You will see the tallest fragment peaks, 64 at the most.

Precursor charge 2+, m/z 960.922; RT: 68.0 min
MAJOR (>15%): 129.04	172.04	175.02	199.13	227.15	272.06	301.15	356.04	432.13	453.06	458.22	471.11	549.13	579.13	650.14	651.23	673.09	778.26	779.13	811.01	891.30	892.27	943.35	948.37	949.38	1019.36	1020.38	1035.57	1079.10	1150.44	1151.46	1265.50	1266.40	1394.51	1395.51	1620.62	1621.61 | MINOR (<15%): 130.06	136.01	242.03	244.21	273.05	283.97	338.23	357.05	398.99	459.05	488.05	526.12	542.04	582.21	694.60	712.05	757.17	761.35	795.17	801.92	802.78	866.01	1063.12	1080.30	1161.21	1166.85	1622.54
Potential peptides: {"NGEPEEDMAGLQAFQER": "high"}
Elemental formula: C79H121N23O31S
Theoretical neutral mass: 1919.8320 Da
Matched intensity: 55%
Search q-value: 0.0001
Protein match: Nuclear pore complex protein Nup155 (nup155.L, Q7ZWL0)
Position in protein: 949-965
Organism: Xenopus laevis
Neutral mass: 1919.829 Da
Order not fixed by the main ion series: N1-G2, P4-E5, Q15-E16
Labelled peaks:
b2 172.04
y1 175.02
b3-NH3 283.97
b3 301.15
y3 432.13
y4 579.13
y5 650.14
y5+i 651.23
y6 778.26
y6+i 779.13
y14-H2O²⁺ 801.92
y14²⁺ 811.01
y7 891.30
y7+i 892.27
y8 948.37
y8+i 949.38
y9 1019.36
y9+i 1020.38
y10 1150.44
y10+i 1151.46
y11 1265.50
y11+i 1266.40
y12 1394.51
y14 1620.62

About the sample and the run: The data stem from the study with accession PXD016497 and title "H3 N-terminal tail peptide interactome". Sample origin: Xenopus laevis. Sample conditions: material: egg extract; extract: biotinylated H3.3 N-terminal tail peptide pull-down, streptavidin beads. Digestion was done with trypsin. Acquisition details: instrument Orbitrap Fusion, fragmentation HCD. Fragments were measured at unit resolution, so match them within 0.5 m/z.